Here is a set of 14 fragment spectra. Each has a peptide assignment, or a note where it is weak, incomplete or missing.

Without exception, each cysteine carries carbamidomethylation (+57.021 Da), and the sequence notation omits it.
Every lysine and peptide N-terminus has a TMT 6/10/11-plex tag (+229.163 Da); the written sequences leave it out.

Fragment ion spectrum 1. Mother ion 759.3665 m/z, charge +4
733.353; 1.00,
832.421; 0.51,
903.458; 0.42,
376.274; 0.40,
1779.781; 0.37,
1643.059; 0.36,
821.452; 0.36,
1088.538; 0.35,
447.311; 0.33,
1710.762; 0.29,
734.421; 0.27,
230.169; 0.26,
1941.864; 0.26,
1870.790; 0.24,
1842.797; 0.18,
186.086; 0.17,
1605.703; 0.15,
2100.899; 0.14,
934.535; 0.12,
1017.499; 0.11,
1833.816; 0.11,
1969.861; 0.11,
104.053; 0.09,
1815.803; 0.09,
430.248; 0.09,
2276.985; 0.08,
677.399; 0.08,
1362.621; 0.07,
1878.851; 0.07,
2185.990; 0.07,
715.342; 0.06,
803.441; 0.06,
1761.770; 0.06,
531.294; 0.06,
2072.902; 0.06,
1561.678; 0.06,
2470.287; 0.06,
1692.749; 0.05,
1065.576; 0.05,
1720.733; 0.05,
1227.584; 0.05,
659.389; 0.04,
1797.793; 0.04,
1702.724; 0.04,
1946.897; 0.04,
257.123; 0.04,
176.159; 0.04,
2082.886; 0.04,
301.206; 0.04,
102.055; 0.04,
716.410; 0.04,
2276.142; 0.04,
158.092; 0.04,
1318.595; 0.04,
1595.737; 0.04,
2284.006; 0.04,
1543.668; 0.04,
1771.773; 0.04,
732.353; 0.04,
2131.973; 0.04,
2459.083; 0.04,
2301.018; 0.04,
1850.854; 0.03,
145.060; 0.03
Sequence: AETSDVANAILDGADCVMLSGETAK with a calcium ion in place of two protons (+37.947 Da) (unlocalised) (prob. 0.90)
What each peak is: 102.055: imm E; 104.053: imm M; 145.060: internal SG; 158.092: internal AN-CO; 186.086: internal AN; 230.169: intact tag; 257.123: internal ANA; 301.206: b1; 376.274: y1; 430.248: b2; 447.311: y2; 531.294: b3; 659.389: y4-H2O; 677.399: y4; 715.342: b5-H2O; 716.410: y5-H2O; 733.353: b5; 734.421: y5; 803.441: y6-H2O; 821.452: y6; 832.421: b6; 903.458: b7; 934.535: y7; 1017.499: b8; 1065.576: y8; 1088.538: b9; 1605.703: y13; 1692.749: b15-H2O; 1702.724: y14-H2O; 1710.762: b15; 1720.733: y14; 1815.803: y15-H2O; 1833.816: y15; 1842.797: a16; 1870.790: b16; 1941.864: a17; 1946.897: y16; 1969.861: b17; 2072.902: a18; 2082.886: b18-H2O; 2100.899: b18; 2131.973: y18; 2185.990: y19-NH3; 2284.006: b20-NH3; 2301.018: b20

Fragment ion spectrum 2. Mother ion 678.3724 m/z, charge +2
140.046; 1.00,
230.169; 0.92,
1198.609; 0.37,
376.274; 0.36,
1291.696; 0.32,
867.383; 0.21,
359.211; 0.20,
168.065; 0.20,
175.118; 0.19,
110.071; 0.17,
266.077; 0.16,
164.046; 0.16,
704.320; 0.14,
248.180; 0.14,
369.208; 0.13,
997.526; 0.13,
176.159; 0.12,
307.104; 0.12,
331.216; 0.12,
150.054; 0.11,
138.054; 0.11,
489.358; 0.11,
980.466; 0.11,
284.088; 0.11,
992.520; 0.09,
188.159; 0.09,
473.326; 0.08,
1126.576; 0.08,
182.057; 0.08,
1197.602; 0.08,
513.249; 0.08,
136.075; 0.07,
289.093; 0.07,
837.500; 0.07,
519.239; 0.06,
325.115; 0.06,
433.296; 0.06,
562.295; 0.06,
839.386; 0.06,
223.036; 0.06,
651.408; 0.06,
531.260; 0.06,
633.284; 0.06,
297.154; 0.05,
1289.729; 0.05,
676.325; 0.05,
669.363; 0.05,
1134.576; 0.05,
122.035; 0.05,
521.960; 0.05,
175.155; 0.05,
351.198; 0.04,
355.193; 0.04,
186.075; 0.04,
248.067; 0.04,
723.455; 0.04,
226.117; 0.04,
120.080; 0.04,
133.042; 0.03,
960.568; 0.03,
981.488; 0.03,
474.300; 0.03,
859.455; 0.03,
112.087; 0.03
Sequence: ECGGAYLK (prob. 0.99)
PTMs: only the fixed ones
Molecular formula: C54[13C]8H100N12[15N]2O17S
Intensity explained: 35%
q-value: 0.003
What each peak is: 133.042: imm C(cam); 136.075: imm Y; 230.169: intact tag; 331.216: a1; 359.211: b1; 376.274: y1; 489.358: y2; 519.239: b2; 633.284: b4; 669.363: precursor-H2O++; 676.325: a5; 704.320: b5; 723.455: y4; 837.500: y6; 839.386: a6; 867.383: b6; 980.466: b7; 997.526: y7

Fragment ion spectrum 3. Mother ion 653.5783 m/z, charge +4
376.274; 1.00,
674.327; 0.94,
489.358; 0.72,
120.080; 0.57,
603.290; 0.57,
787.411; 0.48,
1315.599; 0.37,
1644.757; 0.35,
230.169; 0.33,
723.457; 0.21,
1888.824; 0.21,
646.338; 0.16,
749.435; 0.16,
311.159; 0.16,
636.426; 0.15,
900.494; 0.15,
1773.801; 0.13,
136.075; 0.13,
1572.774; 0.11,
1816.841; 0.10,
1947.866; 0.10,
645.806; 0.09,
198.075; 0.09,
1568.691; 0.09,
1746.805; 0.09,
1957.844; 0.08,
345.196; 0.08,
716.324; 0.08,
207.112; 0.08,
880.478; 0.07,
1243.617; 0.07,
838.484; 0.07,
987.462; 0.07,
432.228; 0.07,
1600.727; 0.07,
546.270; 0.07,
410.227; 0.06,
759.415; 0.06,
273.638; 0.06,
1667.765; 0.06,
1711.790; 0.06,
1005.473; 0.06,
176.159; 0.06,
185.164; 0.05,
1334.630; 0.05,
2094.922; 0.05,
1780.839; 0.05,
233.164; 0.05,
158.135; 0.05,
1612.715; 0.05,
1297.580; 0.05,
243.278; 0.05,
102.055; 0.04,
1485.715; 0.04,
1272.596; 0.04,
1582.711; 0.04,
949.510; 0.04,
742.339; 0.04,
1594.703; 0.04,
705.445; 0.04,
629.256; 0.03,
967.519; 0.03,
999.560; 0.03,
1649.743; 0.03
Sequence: DSNGAILVYDITDEDSFLK with a potassium ion in place of a proton (+37.956 Da) (unlocalised) (prob. 0.90)
What each peak is: 102.055: imm E; 120.080: imm F; 136.075: imm Y; 230.169: intact tag; 345.196: b1; 376.274: y1; 432.228: b2; 489.358: y2; 546.270: b3; 603.290: b4; 636.426: y3; 674.327: b5; 705.445: y4-H2O; 716.324: y10-H2O++; 723.457: y4; 759.415: a6; 787.411: b6; 838.484: y5; 900.494: b7; 949.510: y6-H2O; 967.519: y6; 999.560: b8; 1315.599: b10; 1594.703: y11-H2O; 1612.715: y11; 1644.757: b13; 1711.790: y12; 1773.801: b14; 1888.824: b15; 1957.844: b16-H2O

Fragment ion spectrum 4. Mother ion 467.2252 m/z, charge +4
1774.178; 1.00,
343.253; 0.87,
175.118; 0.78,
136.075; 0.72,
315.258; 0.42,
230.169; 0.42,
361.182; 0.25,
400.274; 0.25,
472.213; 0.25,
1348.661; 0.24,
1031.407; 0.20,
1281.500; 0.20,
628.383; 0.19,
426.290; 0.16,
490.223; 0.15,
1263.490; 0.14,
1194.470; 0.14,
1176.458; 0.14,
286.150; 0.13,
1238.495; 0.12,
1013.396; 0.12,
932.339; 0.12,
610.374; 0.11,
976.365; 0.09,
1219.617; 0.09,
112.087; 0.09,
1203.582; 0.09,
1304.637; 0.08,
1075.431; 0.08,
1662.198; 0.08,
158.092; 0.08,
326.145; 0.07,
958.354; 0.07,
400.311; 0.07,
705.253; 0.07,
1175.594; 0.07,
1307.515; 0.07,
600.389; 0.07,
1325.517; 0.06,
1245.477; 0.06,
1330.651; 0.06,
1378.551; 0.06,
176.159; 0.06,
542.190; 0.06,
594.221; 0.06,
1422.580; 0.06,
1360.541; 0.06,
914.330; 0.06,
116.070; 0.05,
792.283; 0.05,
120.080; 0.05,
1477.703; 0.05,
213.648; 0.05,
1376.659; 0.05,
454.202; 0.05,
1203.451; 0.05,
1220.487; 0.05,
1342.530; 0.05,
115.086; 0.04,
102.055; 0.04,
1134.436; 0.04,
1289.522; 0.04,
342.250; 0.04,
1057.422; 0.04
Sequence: ITPSYVAFTEEGER, carrying a calcium ion in place of two protons (+37.947 Da) at an undetermined site (prob. 0.90)
What each peak is: 102.055: imm E; 112.087: imm R-NH3; 120.080: imm F; 136.075: imm Y; 158.092: y1-NH3; 175.118: y1; 230.169: intact tag; 286.150: y2-H2O; 315.258: a1; 343.253: b1; 361.182: y3; 426.290: b2-H2O; 472.213: y4-H2O; 490.223: y4; 600.389: a4; 610.374: b4-H2O; 628.383: b4; 958.354: y8-H2O; 976.365: y8; 1057.422: y9-H2O; 1075.431: y9; 1220.487: y10-H2O; 1238.495: y10; 1307.515: y11-H2O; 1325.517: y11; 1348.661: a10; 1376.659: b10; 1422.580: y12

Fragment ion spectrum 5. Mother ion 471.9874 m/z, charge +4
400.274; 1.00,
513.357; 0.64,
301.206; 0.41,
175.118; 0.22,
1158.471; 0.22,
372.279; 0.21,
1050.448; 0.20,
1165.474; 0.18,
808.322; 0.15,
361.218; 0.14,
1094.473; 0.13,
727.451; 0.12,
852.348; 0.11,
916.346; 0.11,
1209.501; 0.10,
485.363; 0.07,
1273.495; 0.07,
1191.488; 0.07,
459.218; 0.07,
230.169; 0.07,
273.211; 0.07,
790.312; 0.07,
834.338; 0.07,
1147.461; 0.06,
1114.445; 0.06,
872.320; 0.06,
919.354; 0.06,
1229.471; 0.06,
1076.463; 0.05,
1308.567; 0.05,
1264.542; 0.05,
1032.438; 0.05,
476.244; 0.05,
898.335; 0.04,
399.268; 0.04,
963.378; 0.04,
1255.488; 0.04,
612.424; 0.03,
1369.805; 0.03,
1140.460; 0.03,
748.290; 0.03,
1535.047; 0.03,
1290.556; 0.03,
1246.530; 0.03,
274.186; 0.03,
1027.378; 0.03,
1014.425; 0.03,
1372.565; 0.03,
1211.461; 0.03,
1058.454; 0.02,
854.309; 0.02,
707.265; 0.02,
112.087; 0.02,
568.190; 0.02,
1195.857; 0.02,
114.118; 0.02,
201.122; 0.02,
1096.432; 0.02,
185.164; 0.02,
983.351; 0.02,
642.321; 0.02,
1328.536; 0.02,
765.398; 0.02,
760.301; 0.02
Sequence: AVLVDLEP[+15.9949]GTMDSVR with a calcium ion in place of two protons (+37.947 Da) (unlocalised) (prob. 0.75) / AVLVDLEPGTM[+15.9949]DSVR and a calcium ion in place of two protons (+37.947 Da), position not fixed by the fragments (prob. 0.15)
What each peak is, assuming the first: 112.087: imm R-NH3; 175.118: y1; 230.169: intact tag; 273.211: a1; 274.186: y2; 301.206: b1; 361.218: y3; 372.279: a2; 400.274: b2; 459.218: y4-NH3; 476.244: y4; 485.363: a3; 513.357: b3; 612.424: b4; 727.451: b5; 1027.378: y9-H2O; 1140.460: y10-H2O; 1158.471: y10; 1255.488: y11-H2O; 1273.495: y11; 1372.565: y12

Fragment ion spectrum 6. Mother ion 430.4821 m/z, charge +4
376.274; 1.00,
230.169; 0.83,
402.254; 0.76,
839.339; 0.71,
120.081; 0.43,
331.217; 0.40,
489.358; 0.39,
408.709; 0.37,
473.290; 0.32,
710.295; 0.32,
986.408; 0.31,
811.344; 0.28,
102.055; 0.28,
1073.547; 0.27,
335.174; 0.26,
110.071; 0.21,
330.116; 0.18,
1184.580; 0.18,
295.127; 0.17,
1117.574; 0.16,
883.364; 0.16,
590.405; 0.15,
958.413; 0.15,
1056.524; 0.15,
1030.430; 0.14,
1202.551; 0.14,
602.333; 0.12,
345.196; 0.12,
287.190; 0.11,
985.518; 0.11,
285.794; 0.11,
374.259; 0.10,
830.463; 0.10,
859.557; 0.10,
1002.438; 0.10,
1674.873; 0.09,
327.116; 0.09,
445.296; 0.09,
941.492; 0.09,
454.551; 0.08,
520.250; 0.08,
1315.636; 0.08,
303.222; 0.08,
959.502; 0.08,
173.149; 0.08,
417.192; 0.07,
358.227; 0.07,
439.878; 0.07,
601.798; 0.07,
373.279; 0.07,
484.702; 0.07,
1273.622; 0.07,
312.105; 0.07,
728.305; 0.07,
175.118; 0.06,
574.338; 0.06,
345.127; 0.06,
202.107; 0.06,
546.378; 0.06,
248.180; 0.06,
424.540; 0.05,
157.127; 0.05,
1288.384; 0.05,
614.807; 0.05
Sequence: TAAENEFVTLK plus a calcium ion in place of two protons (+37.947 Da), site not determined (prob. 0.90)
What each peak is: 102.055: imm E; 120.081: imm F; 230.169: intact tag; 287.190: y3-NH3++; 303.222: a1; 331.217: b1; 374.259: a2; 376.274: y1; 402.254: b2; 445.296: a3; 473.290: b3; 489.358: y2; 574.338: a4; 590.405: y3; 602.333: b4; 614.807: y8-H2O++; 883.364: b6; 985.518: y6-H2O; 1002.438: a7; 1030.430: b7; 1117.574: y7

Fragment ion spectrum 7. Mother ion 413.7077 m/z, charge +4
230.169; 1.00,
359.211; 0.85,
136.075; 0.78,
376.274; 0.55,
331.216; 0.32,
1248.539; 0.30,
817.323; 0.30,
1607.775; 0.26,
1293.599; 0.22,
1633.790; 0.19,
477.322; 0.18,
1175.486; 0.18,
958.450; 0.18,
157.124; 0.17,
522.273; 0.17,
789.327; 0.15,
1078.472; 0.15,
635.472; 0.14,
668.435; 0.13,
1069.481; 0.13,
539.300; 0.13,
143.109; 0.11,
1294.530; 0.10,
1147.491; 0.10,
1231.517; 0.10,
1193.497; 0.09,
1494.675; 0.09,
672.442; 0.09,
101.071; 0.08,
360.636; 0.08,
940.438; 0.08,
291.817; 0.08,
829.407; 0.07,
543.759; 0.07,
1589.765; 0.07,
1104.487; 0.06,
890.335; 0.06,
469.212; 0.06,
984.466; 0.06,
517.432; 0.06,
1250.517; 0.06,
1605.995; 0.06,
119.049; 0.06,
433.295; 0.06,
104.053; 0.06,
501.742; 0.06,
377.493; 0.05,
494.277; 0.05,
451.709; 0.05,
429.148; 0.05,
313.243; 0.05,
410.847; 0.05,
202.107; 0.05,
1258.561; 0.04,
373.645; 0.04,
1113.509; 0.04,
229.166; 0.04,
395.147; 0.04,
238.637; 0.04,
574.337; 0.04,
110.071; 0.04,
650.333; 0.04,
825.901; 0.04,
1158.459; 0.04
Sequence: EYQELMNTK and a calcium ion in place of two protons (+37.947 Da), position not fixed by the fragments (prob. 0.90)
What each peak is: 101.071: imm Q; 104.053: imm M; 136.075: imm Y; 230.169: intact tag; 331.216: a1; 359.211: b1; 376.274: y1; 477.322: y2; 494.277: a2; 501.742: y6++; 522.273: b2; 574.337: y3-NH3; 650.333: b3; 789.327: a4; 817.323: b4; 984.466: y6-H2O; 1113.509: y7-NH3; 1147.491: a7; 1158.459: b7-NH3; 1175.486: b7; 1293.599: y8

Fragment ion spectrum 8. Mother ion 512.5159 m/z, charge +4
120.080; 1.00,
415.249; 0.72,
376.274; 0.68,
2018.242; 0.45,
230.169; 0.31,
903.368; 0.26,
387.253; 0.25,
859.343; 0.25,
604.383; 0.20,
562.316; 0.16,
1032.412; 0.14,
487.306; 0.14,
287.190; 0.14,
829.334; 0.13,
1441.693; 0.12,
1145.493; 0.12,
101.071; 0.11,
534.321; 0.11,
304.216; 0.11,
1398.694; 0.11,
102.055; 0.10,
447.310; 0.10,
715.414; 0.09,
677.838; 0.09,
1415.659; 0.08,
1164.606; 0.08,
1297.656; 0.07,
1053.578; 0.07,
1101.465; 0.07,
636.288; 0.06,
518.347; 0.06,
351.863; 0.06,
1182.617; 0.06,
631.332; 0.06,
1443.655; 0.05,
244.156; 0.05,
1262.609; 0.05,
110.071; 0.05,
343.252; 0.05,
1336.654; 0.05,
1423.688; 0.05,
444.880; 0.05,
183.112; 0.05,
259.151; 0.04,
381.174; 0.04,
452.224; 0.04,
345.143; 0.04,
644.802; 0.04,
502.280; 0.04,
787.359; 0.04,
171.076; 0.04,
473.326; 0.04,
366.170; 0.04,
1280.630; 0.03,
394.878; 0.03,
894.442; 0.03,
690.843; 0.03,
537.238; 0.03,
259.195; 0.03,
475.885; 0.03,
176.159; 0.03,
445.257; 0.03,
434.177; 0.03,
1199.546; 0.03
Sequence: GQFSTDELVAQVEK + a calcium ion in place of two protons (+37.947 Da) (site open) (prob. 0.90)
What each peak is: 101.071: imm Q; 102.055: imm E; 120.080: imm F; 230.169: intact tag; 244.156: y2-H2O++; 259.195: a1; 287.190: b1; 376.274: y1; 387.253: a2; 415.249: b2; 487.306: y2-H2O; 534.321: a3; 562.316: b3; 604.383: y3; 631.332: b4-H2O; 690.843: y10-H2O++; 715.414: y4-NH3; 903.368: b6; 1032.412: b7; 1145.493: b8; 1280.630: y9-NH3; 1297.656: y9; 1398.694: y10; 1415.659: a11; 1443.655: b11

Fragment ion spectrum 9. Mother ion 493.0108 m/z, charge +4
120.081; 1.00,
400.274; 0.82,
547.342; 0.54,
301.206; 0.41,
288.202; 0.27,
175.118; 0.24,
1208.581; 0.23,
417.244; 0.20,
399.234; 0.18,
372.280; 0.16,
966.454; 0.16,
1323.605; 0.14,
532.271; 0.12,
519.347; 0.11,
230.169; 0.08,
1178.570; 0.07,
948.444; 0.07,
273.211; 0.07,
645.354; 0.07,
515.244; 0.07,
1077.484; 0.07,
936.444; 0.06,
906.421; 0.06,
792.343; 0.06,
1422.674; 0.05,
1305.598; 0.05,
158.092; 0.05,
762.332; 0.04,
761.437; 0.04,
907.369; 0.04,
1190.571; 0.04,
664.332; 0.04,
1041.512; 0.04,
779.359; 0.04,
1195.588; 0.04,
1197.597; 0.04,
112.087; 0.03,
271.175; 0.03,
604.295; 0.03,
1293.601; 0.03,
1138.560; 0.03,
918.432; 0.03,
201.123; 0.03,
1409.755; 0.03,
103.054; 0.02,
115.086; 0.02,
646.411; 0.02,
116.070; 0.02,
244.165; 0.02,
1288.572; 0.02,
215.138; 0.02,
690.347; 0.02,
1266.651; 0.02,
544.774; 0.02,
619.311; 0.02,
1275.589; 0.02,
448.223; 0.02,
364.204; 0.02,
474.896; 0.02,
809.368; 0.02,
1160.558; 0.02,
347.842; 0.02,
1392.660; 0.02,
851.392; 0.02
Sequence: AVFVDLEPSVIDEIR with a potassium ion in place of a proton (+37.956 Da) (unlocalised) (prob. 0.90)
What each peak is: 112.087: imm R-NH3; 120.081: imm F; 158.092: y1-NH3; 175.118: y1; 230.169: intact tag; 271.175: y2-NH3; 273.211: a1; 288.202: y2; 301.206: b1; 364.204: y6-NH3++; 372.280: a2; 399.234: y3-H2O; 400.274: b2; 417.244: y3; 515.244: y4-NH3; 519.347: a3; 532.271: y4; 547.342: b3; 645.354: y5; 646.411: b4; 761.437: b5; 1041.512: b7; 1077.484: y9-H2O; 1138.560: b8; 1190.571: y10-H2O; 1208.581: y10; 1305.598: y11-H2O; 1323.605: y11; 1422.674: y12

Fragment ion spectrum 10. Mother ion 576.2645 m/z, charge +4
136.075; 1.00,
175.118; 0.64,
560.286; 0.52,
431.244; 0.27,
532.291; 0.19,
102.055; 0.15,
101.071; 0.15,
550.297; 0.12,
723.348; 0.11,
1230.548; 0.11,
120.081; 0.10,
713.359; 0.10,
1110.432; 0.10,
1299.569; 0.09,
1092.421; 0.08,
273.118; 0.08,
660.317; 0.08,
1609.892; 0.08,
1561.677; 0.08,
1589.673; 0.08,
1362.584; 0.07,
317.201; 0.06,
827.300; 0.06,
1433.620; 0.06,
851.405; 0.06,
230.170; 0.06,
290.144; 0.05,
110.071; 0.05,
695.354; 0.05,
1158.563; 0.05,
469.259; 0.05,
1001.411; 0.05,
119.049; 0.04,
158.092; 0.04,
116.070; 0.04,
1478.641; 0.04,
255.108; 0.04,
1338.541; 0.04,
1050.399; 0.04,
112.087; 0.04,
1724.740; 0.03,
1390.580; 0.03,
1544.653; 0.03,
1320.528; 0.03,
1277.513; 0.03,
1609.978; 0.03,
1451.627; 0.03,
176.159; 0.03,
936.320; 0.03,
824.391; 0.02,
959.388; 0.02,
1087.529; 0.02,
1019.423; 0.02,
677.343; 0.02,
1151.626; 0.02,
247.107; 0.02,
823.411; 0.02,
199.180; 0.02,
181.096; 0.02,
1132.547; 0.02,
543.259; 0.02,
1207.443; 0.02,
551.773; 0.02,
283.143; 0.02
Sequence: SNEYQLIDCAQYFLDR plus a calcium ion in place of two protons (+37.947 Da), site not determined (prob. 0.90)
What each peak is: 101.071: imm Q; 102.055: imm E; 112.087: imm R-NH3; 120.081: imm F; 136.075: imm Y; 158.092: y1-NH3; 175.118: y1; 230.170: intact tag; 273.118: y2-NH3; 290.144: y2; 317.201: b1; 431.244: b2; 532.291: a3; 543.259: b3-NH3; 550.297: y4; 560.286: b3; 695.354: y5-H2O; 713.359: y5; 723.348: b4; 823.411: y6-H2O; 824.391: y6-NH3; 851.405: b5; 1207.443: y9-H2O; 1230.548: b8; 1320.528: y10-H2O; 1338.541: y10; 1362.584: a9; 1390.580: b9; 1433.620: y11-H2O; 1451.627: y11; 1561.677: y12-H2O; 1589.673: b11; 1724.740: y13-H2O

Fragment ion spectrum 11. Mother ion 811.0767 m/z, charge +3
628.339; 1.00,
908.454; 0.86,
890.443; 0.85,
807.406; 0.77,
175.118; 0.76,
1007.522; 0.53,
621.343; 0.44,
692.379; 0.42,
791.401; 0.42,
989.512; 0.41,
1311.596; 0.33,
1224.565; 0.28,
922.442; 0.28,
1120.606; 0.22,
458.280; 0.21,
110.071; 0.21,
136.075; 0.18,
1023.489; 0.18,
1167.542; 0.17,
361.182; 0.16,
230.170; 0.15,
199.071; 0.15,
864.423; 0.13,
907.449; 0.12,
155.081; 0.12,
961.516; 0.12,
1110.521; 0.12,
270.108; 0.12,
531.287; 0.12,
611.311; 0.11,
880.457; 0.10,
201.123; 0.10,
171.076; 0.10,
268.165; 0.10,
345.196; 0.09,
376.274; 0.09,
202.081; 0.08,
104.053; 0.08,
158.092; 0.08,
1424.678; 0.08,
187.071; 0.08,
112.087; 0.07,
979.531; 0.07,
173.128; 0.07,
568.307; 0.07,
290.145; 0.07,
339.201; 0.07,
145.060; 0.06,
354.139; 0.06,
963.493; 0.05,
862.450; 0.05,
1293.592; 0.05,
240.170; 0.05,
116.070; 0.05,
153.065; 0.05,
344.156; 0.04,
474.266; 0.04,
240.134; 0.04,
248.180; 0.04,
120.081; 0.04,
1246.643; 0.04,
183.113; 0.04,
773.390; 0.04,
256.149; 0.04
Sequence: DLYAN[+0.9840]TVLSGGSTMYPGIADR (prob. 0.90)
PTMs: deamidation on N5
Molecular formula: C103[13C]4H168N25[15N]O36S
Intensity explained: 87%
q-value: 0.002
What each peak is: 104.053: imm M; 112.087: imm R-NH3; 136.075: imm Y; 145.060: internal SG; 155.081: internal PG; 158.092: y1-NH3; 173.128: internal TV-CO; 175.118: y1; 183.113: internal TV-H2O; 187.071: internal AN[+0.9840]; 201.123: internal TV; 202.081: internal SGG; 230.170: intact tag; 268.165: internal PGI; 290.145: y2; 339.201: internal PGIA; 344.156: y3-NH3; 345.196: b1; 361.182: y3; 458.280: b2; 474.266: y4; 531.287: y5; 611.311: y6-NH3; 621.343: b3; 628.339: y6; 692.379: b4; 773.390: y7-H2O; 791.401: y7; 807.406: b5; 880.457: a6; 890.443: b6-H2O; 908.454: b6; 922.442: y8; 979.531: a7; 989.512: b7-H2O; 1007.522: b7; 1023.489: y9; 1110.521: y10; 1120.606: b8; 1167.542: y11; 1224.565: y12; 1246.643: b10-H2O; 1293.592: y13-H2O; 1311.596: y13; 1424.678: y14

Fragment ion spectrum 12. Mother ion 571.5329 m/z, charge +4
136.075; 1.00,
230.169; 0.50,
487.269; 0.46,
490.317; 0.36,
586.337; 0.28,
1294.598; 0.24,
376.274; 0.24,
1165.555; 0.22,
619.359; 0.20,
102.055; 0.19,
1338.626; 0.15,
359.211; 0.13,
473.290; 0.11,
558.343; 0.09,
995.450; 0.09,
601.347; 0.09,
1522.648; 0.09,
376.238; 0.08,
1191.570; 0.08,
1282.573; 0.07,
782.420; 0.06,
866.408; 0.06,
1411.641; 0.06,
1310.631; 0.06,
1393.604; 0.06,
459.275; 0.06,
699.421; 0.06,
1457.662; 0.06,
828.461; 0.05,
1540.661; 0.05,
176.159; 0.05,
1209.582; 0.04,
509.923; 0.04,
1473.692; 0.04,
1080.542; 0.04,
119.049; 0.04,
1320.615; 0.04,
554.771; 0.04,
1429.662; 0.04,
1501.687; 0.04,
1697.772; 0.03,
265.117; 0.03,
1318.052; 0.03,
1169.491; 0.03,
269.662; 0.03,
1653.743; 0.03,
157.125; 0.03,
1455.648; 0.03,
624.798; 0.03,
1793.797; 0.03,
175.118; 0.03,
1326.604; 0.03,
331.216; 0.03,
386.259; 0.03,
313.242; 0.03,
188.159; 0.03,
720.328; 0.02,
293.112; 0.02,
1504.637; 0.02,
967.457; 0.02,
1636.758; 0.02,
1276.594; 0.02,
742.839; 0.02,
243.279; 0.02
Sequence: EQVLEELTEYYENK, carrying a calcium ion in place of two protons (+37.947 Da) at an undetermined site (prob. 0.90)
What each peak is: 102.055: imm E; 136.075: imm Y; 230.169: intact tag; 265.117: internal EY-CO; 293.112: internal EY; 331.216: a1; 359.211: b1; 376.274: y1; 459.275: a2; 473.290: y2-NH3; 487.269: b2; 490.317: y2; 558.343: a3; 586.337: b3; 601.347: y3-H2O; 619.359: y3; 699.421: b4; 782.420: y4; 828.461: b5; 967.457: a6; 995.450: b6; 1191.570: b8-H2O; 1209.582: b8; 1310.631: a9; 1320.615: b9-H2O; 1338.626: b9; 1455.648: y9; 1473.692: a10; 1501.687: b10; 1697.772: y11; 1793.797: b12

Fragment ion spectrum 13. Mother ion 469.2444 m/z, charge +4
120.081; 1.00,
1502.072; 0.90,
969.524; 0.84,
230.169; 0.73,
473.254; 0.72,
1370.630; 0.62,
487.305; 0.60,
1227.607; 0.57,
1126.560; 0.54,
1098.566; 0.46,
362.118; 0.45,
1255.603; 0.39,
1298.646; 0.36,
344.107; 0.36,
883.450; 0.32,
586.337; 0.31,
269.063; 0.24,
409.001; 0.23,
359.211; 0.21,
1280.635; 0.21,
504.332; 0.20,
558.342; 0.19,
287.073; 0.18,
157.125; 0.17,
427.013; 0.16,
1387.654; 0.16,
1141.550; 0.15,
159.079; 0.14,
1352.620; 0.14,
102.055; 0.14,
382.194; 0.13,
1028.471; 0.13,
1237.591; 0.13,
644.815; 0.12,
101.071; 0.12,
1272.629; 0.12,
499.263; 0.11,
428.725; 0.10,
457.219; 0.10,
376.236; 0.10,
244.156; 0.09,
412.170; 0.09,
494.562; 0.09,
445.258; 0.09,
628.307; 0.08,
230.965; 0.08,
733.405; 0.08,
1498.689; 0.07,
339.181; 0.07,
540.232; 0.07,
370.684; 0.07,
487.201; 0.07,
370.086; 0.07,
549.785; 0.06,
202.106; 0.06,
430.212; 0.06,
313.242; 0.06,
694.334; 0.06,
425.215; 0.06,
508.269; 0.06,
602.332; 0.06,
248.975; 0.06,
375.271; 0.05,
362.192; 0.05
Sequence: ENLFILEEDQK and a calcium ion in place of two protons (+37.947 Da), position not fixed by the fragments (prob. 0.90)
What each peak is: 101.071: imm Q; 102.055: imm E; 120.081: imm F; 230.169: intact tag; 244.156: y2-NH3++; 359.211: b1; 445.258: a2; 473.254: b2; 487.305: y2-NH3; 504.332: y2; 558.342: a3; 586.337: b3; 602.332: y3-NH3; 644.815: y8++; 733.405: b4; 1028.471: y6; 1098.566: a7; 1126.560: b7; 1141.550: y7; 1227.607: a8; 1237.591: b8-H2O; 1255.603: b8; 1352.620: b9-H2O; 1370.630: b9; 1498.689: b10

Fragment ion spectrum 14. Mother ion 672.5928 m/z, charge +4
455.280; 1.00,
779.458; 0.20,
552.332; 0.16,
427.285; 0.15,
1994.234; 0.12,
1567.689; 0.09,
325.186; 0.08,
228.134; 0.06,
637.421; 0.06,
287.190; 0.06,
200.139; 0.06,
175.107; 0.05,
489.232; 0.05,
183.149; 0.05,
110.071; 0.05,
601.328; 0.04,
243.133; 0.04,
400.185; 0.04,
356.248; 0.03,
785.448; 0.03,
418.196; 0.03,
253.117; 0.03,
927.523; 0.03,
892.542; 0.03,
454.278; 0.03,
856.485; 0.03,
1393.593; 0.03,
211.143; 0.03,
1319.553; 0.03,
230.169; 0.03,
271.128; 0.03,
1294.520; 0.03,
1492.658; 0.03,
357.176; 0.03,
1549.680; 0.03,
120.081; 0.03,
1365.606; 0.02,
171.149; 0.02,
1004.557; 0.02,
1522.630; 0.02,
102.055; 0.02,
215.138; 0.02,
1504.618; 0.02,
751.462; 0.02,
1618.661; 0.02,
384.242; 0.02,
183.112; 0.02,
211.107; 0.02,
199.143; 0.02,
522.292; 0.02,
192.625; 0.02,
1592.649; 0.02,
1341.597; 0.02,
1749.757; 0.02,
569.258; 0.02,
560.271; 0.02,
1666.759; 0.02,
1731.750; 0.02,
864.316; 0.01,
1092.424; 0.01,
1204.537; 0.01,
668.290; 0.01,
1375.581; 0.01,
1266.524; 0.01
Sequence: GPAPLNLEVPEHSFLDESTLVVG, carrying a potassium ion in place of a proton (+37.956 Da) at an undetermined site (prob. 0.90)
What each peak is: 102.055: imm E; 110.071: imm H; 120.081: imm F; 171.149: internal VV-CO; 175.107: y2; 183.149: internal PL-CO; 199.143: internal VV; 200.139: internal LN-CO; 211.143: internal PL; 215.138: internal TL; 228.134: internal LN; 230.169: intact tag; 243.133: internal LE; 287.190: b1; 325.186: internal PLN; 356.248: a2; 357.176: internal NLE; 384.242: b2; 427.285: a3; 455.280: b3; 552.332: b4; 751.462: a6; 779.458: b6; 892.542: b7; 1004.557: b8-NH3; 1204.537: y11; 1341.597: y12; 1549.680: y14-H2O; 1567.689: y14; 1666.759: y15

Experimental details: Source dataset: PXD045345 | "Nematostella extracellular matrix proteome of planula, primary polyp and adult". Sample origin: Nematostella vectensis. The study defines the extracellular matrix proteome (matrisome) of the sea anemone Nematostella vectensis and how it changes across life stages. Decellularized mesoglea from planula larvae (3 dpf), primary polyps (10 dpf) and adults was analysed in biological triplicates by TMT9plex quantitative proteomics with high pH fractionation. Proteolysis: trypsin. For these measurements the instrument was Q Exactive.